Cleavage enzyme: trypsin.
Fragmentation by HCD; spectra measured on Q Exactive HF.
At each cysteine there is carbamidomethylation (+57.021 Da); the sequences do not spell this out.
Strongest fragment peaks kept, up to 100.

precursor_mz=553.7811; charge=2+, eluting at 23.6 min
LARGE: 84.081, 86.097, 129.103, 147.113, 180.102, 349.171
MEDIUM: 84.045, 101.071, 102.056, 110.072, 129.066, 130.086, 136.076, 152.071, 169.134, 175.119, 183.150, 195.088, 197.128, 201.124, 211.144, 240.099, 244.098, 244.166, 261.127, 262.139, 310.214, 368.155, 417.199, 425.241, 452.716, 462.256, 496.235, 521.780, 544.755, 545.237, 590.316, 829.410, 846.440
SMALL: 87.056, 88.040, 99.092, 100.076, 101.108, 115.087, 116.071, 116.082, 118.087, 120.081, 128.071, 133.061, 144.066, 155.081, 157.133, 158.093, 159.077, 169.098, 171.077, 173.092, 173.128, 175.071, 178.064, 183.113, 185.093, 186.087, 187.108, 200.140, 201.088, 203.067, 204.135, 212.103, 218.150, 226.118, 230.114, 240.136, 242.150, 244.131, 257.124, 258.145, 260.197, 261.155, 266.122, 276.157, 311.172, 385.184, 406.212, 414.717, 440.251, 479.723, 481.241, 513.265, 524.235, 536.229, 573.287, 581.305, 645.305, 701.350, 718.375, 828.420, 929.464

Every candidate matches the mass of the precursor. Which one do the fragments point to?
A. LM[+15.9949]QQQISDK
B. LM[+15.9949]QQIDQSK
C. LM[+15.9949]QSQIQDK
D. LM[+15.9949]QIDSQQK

Final answer: A, LM[+15.9949]QQQISDK. b and y ions matched: 9 for A, 5 for B, 5 for C and 4 for D.

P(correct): 99%
Peak identities:
147.113: y(1)
262.139: y(2)
349.171: y(3)
462.256: y(4)
590.316: y(5)
718.375: y(6)
846.440: y(7)
261.127: b(2)
645.305: b(5)
129.103: y(1)-H2O
130.086: y(1)-NH3
244.131: y(2)-H2O
573.287: y(5)-NH3
701.350: y(6)-NH3
828.420: y(7)-H2O
829.410: y(7)-NH3
414.717: y(7)-H2O^2
929.464: y(8)-CH4SO
197.128: b(2)-CH4SO
581.305: b(5)-CH4SO
521.780: precursor-CH4SO^2
385.184: internal QQQ
84.045: Q-NH3 immonium
84.081: K-NH3 immonium
86.097: L/I immonium
88.040: D immonium
101.071: Q immonium
101.108: K immonium